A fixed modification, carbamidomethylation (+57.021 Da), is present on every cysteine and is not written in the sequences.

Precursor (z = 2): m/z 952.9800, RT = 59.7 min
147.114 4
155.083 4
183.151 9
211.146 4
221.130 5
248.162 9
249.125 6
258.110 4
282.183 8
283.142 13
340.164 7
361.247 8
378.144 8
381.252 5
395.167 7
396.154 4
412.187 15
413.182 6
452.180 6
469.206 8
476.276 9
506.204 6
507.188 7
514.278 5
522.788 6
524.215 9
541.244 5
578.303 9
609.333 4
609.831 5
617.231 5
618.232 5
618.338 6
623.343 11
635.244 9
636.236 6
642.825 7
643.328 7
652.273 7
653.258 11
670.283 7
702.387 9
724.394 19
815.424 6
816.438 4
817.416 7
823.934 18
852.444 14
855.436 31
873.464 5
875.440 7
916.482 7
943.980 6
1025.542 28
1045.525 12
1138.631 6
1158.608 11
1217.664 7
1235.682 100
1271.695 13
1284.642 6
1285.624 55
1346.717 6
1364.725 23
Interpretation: SNGPGQEPIAVMTFDLTK, almost certain, 99%
Chemical formula: C83H133N21O28S | Precursor error: +5.5 ppm | Explained intensity: 66% | Cleavages seen: 14 of 17 | Protein match: Sex hormone-binding globulin (SHBG, P04278) | Organism: Homo sapiens | Order taken from the database: S1-N2, P4-G5, A10-V11
Peak annotations:
| m/z | ion |
|---|---|
| 147.11 | y1 |
| 248.16 | y2 |
| 361.25 | y3 |
| 476.28 | y4 |
| 623.34 | y5 |
| 724.39 | y6 |
| 855.44 | y7 |
| 1025.54 | y9 |
| 1138.63 | y10 |
| 1235.68 | y11 |
| 618.34 | y11++ |
| 1364.73 | y12 |
| 823.93 | y15++ |
| 852.44 | y16++ |
| 413.18 | b5 |
| 541.24 | b6 |
| 670.28 | b7 |
| 1217.66 | y11-H2O |
| 609.33 | y11-H2O++ |
| 609.83 | y11-NH3++ |
| 1346.72 | y12-H2O |
| 815.42 | y15-NH3++ |
| 395.17 | b5-H2O |
| 396.15 | b5-NH3 |
| 524.22 | b6-NH3 |
| 652.27 | b7-H2O |
| 653.26 | b7-NH3 |
| 943.98 | precursor-H2O++ |
| 155.08 | internal GP |
| 183.15 | internal PI-CO |
| 211.15 | internal PI |
| 221.13 | internal TF-CO |
| 249.13 | internal TF |
| 258.11 | internal QE |
| 282.18 | internal PIA |
| 283.14 | internal PGQ |
| 340.16 | internal GPGQ |
| 381.25 | internal PIAV |
| 412.19 | internal PGQE |

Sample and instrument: Taxonomy: Homo sapiens. Fragmented by HCD.